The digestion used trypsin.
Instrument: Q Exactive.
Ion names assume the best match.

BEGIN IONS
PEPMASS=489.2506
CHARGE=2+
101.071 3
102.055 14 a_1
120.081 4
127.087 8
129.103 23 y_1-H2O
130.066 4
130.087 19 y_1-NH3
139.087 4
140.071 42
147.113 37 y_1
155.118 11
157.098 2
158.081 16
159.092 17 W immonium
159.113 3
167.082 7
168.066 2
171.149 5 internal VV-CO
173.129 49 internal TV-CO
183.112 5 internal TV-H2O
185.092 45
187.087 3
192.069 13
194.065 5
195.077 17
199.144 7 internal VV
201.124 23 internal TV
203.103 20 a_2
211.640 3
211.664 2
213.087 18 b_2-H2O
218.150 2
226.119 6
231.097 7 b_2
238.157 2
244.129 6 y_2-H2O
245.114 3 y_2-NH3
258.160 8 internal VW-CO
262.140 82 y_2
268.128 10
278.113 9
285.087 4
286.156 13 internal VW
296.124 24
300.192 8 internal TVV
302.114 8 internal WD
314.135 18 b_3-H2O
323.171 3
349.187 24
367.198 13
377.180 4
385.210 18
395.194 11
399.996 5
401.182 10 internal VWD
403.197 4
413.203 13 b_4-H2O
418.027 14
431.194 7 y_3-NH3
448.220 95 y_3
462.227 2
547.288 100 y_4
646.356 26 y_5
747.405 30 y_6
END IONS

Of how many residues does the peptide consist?
8 residues.

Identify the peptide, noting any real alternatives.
{"ETTVVWDK": "99%"}

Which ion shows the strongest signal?
At m/z 547.288 the ion is y_4, which denotes the last 4 residues (VWDK), charge 1+.

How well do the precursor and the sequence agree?
Error +0.1 ppm vs. calculated m/z 489.2506.

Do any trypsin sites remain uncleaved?
Missed sites: 0.

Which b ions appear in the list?
b2.